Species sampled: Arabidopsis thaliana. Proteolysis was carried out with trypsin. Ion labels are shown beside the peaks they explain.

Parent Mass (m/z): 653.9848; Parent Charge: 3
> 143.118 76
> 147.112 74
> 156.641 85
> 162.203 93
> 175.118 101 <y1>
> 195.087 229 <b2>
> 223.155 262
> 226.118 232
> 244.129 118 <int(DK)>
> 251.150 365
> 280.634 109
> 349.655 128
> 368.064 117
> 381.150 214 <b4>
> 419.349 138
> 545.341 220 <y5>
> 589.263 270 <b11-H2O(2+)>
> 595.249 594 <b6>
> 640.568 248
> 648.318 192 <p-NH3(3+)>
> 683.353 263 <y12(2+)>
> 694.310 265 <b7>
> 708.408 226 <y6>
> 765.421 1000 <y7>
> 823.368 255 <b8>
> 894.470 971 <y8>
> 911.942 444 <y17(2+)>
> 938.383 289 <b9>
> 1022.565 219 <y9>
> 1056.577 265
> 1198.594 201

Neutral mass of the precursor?
1958.933 Da, i.e. (m/z − 1.00728) × 3.

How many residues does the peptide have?
A total of 18 residues.

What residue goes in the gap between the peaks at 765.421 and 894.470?
The match is glutamate (E): gap 129.049, residue mass 129.043.

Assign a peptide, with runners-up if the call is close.
HGADVDVEDKEGYTVLGR
Match probability: 99%